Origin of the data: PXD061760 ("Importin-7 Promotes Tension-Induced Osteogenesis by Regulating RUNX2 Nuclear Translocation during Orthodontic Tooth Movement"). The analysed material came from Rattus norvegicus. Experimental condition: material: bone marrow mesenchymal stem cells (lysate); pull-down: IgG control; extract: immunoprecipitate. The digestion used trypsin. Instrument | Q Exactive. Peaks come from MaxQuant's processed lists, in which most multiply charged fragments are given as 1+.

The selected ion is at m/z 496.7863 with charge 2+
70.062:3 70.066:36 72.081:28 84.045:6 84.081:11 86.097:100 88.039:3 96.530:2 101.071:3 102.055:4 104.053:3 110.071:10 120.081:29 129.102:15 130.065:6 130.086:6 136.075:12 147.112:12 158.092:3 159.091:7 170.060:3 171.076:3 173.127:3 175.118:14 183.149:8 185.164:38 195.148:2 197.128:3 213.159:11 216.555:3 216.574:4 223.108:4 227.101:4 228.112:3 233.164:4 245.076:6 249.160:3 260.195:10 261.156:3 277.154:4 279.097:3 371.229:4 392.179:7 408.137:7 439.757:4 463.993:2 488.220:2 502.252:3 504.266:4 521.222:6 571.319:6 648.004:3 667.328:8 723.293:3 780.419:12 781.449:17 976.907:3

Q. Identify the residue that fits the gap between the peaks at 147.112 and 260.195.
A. Measured gap 113.083 versus residue mass 113.084: a match to leucine or isoleucine (L/I).

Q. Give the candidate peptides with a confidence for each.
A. LVLYDEIK (near certain)

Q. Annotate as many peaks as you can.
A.
* 147.112 = y_1
* 260.195 = y_2
* 504.266 = y_4
* 667.328 = y_5
* 780.419 = y_6
* 213.159 = b_2
* 129.102 = y_1-18
* 130.086 = y_1-17
* 371.229 = y_3-18
* 195.148 = b_2-18
* 185.164 = a_2
* 245.076 = internal DE
* 249.160 = internal LY-28
* 277.154 = internal LY
* 279.097 = internal YD
* 392.179 = internal LYD
* 408.137 = internal YDE
* 521.222 = internal LYDE
* 72.081 = imm V
* 84.045 = imm E-18
* 84.081 = imm K-17
* 86.097 = imm L/I
* 88.039 = imm D
* 102.055 = imm E
* 136.075 = imm Y

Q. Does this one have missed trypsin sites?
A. Missed sites: 0.

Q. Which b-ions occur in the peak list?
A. b2.